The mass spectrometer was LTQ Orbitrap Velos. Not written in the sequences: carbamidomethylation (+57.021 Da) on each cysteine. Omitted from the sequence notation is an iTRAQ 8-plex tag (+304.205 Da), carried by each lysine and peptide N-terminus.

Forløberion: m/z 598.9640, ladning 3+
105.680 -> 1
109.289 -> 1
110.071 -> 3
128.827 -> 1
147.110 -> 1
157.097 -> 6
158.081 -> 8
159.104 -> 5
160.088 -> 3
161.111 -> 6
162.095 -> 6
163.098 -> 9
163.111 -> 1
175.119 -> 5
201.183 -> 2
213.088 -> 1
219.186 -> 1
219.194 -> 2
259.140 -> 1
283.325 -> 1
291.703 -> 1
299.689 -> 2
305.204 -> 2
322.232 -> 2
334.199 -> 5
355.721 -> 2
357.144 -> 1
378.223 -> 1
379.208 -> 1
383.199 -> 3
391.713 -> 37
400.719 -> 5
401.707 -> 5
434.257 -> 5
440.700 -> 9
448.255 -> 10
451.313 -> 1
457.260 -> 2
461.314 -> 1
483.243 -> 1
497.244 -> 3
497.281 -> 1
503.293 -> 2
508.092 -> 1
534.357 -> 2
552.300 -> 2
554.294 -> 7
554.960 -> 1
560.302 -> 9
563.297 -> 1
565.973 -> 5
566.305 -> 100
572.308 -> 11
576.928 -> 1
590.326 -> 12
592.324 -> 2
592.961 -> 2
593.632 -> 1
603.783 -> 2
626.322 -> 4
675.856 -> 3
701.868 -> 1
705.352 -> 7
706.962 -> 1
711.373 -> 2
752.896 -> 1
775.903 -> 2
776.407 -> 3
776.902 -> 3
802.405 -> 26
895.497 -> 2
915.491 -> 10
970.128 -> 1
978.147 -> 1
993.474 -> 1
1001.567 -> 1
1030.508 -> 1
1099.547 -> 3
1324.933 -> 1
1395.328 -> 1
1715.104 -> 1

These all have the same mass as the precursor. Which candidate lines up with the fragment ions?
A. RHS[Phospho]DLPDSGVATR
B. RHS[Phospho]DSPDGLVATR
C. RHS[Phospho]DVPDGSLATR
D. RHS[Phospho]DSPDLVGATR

The peptide is RHS[Phospho]DLPDSGVATR (A).

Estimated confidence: very high, 99%
Peak assignments: 110.071 (Imm-H), 157.097 (internal GV), 175.119 (y1), 213.088 (internal PD), 259.140 (y2-NH3), 299.689 (b2^2+), 334.199 (b3-H3PO4^2+), 357.144 (internal PDSG), 391.713 (b4-H3PO4^2+), 401.707 (y8^2+), 440.700 (b4^2+), 448.255 (b5-H3PO4^2+), 461.314 (b1), 497.244 (b5^2+), 503.293 (y5), 554.294 (b7-H3PO4^2+), 566.305 (precursor-H3PO4^3+), 590.326 (y6), 592.961 (precursor-H2O^3+), 626.322 (b9-H3PO4^2+), 675.856 (b10-H3PO4^2+), 705.352 (y7), 711.373 (b11-H3PO4^2+), 802.405 (y8), 895.497 (b5-H3PO4), 915.491 (y9), 993.474 (b5), 1030.508 (y10), 1099.547 (y11-H3PO4)